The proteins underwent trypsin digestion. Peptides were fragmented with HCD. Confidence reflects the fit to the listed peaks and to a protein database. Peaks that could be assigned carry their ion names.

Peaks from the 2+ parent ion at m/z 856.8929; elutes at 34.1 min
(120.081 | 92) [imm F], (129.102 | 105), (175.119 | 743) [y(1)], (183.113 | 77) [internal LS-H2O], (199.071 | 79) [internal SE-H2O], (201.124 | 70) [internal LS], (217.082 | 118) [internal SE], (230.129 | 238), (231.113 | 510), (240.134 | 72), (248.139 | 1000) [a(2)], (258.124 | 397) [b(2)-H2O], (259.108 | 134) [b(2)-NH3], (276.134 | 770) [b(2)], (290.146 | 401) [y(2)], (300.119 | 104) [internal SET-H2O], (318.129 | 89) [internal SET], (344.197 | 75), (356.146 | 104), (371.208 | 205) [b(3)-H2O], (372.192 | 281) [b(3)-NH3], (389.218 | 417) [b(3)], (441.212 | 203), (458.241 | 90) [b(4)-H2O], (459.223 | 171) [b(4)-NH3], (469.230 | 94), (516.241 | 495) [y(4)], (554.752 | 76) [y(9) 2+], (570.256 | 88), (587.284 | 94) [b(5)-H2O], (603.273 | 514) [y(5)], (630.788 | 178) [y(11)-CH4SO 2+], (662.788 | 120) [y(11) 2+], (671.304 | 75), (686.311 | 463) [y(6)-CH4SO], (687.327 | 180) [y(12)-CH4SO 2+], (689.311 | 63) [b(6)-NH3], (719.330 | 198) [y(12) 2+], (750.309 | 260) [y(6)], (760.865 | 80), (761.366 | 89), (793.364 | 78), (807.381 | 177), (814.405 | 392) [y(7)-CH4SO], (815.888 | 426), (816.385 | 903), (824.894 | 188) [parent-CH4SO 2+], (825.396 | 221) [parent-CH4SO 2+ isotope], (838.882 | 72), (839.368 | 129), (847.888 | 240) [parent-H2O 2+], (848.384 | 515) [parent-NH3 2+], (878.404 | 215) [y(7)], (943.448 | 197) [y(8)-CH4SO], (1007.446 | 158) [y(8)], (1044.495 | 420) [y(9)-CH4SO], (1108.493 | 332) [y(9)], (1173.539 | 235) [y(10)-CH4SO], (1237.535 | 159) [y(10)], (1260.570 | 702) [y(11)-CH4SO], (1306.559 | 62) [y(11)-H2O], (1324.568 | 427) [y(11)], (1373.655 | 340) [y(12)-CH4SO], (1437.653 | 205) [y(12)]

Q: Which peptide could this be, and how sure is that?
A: QFLSETEKM[Oxidation]SPEDR - very strong, 99%

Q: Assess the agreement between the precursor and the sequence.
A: m/z calculated: 856.8934. Resulting error: -0.6 ppm.

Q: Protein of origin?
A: Ubiquitin carboxyl-terminal hydrolase isozyme L1 (UCHL1, P09936), residues 116 to 129.

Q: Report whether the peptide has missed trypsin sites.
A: Missed sites: 1, after K8.

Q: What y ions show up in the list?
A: y1, y2, y4, y5, y6, y7, y8, y9, y10, y11 and y12.